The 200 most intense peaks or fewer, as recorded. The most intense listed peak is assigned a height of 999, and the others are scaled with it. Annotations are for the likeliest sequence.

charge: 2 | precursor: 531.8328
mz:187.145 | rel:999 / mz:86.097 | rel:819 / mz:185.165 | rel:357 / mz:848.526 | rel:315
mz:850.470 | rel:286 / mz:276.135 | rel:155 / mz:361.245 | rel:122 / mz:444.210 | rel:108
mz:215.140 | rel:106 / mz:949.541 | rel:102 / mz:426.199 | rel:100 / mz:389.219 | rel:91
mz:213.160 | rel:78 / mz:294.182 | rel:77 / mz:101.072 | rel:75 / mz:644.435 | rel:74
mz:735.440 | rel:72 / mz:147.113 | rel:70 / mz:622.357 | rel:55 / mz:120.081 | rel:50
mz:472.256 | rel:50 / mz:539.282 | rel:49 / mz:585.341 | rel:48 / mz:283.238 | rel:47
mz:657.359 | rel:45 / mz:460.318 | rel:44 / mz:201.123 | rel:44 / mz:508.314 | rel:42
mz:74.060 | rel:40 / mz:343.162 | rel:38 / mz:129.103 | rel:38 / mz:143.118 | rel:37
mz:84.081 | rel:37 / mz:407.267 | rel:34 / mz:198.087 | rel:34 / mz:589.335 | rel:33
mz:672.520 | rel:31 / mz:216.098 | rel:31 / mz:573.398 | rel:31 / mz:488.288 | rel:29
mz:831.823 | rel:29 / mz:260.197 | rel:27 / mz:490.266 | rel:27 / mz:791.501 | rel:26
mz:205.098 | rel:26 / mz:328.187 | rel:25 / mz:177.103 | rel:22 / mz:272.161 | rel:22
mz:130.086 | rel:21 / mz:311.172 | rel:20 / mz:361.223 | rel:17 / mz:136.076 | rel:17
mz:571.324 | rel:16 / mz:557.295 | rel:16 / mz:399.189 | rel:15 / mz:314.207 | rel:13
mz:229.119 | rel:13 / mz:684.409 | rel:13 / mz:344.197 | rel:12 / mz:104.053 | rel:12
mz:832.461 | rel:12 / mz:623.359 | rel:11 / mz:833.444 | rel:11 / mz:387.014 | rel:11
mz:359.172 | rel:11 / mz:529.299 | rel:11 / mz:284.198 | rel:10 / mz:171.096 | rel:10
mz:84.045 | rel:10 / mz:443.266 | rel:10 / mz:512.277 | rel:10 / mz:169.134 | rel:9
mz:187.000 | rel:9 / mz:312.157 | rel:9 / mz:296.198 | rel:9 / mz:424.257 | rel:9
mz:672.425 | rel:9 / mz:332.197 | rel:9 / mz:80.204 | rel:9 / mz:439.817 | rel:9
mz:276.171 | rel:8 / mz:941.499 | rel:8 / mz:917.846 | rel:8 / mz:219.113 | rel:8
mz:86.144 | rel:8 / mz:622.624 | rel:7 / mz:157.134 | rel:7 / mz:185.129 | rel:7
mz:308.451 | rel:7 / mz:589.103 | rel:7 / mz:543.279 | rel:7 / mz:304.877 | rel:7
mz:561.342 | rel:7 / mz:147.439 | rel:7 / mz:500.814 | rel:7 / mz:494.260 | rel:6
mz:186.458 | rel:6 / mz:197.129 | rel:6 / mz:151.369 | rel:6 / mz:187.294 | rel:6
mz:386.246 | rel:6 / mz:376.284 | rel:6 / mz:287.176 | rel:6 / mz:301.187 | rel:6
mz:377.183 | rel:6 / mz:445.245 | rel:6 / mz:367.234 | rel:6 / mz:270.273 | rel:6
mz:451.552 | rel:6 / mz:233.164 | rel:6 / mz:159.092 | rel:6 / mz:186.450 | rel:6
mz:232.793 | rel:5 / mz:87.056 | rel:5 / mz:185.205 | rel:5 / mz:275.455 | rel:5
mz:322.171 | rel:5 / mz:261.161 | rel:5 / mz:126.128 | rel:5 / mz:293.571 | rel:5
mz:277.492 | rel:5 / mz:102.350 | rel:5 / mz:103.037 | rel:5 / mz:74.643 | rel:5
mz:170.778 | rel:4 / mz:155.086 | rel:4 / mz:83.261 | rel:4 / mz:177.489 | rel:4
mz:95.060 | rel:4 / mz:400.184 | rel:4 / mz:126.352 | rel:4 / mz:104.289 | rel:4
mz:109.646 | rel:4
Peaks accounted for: 147.113 is y1 +K; 260.197 is y2 +L; 361.245 is y3 +T; 460.318 is y4 +V; 573.398 is y5 +L; 644.435 is y6 +A; 791.501 is y7 +F; 848.526 is y8 +G; 215.140 is b2 +TI; 272.161 is b3 +G; 490.266 is b5 +FA; 129.103 is y1-H2O; 130.086 is y1-NH3; 314.207 is y6-NH3++; 197.129 is b2-H2O; 472.256 is b5-H2O; 585.341 is b6-H2O; 684.409 is b7-H2O; 74.060 is a1; 187.145 is a2; 157.134 is int. AL-CO; 177.103 is int. GF-CO; 185.129 is int. AL; 201.123 is int. VT; 205.098 is int. GF; 219.113 is int. FA; 276.135 is int. GFA; 284.198 is int. ALV; 332.197 is int. FAL; 389.219 is int. IGFA; 84.081 is imm(K-NH3); 86.097 is imm(L/I); 120.081 is imm(F)
Candidate peptides:
  TIGFALVTLK	high
Matched intensity: 58% | Residues the ladder does not order: T1-I2
Probable second peptide in the scan: IVDINTLFK [z=2] - 213.160 is b2; 294.182 is y2; 328.187 is b3; 407.267 is y3; 508.314 is y4; 622.357 is y5; 735.440 is y6; 850.470 is y7; 949.541 is y8

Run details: Protease used: trypsin. Spectrometer: Q Exactive.